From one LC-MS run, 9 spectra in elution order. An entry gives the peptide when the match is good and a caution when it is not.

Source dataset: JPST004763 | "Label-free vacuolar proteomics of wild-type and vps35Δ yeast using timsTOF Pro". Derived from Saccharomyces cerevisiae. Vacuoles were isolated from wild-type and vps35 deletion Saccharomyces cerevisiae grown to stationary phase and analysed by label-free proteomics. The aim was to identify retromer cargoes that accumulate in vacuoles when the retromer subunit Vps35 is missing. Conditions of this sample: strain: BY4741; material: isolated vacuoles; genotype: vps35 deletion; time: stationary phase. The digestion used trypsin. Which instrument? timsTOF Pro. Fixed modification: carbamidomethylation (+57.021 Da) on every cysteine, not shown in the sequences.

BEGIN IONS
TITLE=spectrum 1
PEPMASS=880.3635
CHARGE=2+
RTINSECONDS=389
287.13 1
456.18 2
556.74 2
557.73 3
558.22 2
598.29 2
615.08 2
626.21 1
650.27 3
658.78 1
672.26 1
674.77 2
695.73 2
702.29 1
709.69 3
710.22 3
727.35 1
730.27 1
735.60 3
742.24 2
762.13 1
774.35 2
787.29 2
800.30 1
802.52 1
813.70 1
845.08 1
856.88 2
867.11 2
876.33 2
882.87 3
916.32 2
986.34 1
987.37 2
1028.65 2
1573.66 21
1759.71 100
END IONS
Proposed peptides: no reliable match

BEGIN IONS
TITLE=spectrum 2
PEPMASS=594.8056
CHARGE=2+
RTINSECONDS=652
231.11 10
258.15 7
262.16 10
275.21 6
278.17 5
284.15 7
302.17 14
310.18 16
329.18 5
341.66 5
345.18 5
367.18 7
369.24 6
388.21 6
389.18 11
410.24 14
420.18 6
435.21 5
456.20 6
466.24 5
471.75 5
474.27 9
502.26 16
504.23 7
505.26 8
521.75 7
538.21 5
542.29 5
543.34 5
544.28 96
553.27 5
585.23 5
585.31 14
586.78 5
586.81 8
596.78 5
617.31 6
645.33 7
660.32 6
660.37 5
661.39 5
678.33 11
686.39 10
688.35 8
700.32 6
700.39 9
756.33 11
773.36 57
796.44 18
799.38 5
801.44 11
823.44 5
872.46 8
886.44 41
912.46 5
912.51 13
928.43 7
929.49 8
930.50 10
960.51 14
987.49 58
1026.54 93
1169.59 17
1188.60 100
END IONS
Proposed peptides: unassigned

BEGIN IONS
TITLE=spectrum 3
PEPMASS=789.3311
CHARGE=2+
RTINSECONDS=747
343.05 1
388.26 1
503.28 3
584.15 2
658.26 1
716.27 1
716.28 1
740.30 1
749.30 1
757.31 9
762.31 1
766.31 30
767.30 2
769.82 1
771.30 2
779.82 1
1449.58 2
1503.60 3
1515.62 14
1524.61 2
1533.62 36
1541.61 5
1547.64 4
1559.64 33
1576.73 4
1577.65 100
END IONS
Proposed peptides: not identified

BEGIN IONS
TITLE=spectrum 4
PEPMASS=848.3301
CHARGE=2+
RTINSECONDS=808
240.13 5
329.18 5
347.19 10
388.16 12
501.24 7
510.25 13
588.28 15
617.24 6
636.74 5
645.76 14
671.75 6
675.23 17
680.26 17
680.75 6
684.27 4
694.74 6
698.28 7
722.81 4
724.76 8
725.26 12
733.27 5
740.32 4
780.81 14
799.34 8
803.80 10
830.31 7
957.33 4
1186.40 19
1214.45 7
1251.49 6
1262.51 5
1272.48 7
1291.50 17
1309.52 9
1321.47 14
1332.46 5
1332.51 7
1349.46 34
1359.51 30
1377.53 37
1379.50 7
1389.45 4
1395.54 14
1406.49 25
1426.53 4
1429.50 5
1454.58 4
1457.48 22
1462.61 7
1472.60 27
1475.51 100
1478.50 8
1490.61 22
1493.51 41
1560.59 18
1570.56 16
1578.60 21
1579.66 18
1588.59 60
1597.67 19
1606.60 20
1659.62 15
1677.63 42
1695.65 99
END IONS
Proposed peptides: unidentified

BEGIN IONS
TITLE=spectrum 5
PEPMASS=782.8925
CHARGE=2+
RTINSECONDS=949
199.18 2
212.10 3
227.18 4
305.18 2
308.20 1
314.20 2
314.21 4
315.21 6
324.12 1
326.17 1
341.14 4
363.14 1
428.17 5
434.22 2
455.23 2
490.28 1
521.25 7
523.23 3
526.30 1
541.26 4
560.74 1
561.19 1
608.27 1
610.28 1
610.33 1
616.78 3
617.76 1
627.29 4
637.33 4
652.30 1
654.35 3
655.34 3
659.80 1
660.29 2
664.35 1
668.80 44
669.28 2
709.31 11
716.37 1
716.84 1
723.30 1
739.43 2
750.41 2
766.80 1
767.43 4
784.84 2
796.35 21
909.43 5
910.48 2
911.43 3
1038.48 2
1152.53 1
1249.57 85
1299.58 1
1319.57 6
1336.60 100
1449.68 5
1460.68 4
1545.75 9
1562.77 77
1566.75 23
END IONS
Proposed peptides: no reliable match

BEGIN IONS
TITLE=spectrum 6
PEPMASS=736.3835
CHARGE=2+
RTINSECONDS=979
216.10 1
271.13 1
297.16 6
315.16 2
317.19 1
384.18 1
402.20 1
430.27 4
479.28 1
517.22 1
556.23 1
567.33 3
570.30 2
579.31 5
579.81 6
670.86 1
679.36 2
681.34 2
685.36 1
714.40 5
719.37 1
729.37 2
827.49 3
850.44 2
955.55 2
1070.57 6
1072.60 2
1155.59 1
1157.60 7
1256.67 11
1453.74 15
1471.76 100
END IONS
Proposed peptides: no peptide assigned

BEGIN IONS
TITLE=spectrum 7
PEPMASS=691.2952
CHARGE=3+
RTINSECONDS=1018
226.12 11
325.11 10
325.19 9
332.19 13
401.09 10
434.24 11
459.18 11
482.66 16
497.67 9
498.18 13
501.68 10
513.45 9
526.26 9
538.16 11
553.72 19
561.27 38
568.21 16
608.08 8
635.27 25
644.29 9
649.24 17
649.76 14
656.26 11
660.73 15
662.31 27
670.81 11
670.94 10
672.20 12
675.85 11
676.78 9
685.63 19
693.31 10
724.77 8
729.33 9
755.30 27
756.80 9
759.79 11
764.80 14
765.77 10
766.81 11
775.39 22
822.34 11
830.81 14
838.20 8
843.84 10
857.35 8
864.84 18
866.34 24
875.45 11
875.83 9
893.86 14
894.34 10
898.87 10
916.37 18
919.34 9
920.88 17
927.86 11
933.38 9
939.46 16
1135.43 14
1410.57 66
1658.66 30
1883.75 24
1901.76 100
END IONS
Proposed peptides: not identified

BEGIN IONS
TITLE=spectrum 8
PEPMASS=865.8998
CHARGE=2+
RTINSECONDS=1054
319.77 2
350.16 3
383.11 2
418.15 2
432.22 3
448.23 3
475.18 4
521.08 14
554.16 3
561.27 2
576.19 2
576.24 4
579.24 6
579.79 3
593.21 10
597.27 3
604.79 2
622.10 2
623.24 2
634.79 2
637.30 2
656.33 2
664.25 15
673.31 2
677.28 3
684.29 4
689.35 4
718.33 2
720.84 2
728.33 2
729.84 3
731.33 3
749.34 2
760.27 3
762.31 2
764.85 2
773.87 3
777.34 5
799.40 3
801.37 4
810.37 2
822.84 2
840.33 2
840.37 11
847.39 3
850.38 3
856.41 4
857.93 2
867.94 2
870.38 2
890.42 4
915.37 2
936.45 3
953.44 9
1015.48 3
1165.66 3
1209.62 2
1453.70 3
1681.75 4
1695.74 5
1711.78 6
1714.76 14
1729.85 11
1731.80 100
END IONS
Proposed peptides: unassigned

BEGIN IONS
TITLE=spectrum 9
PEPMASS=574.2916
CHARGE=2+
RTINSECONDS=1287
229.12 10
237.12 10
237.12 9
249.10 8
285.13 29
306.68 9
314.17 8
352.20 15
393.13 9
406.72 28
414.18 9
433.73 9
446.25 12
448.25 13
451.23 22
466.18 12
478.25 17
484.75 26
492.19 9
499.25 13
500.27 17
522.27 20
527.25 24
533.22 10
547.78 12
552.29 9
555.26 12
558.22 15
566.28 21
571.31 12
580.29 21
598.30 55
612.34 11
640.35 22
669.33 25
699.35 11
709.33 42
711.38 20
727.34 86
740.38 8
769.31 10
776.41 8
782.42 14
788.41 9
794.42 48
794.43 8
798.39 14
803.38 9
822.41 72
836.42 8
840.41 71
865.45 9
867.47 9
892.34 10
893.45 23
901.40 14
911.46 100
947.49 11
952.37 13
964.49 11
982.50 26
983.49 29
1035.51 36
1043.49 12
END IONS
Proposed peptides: not identified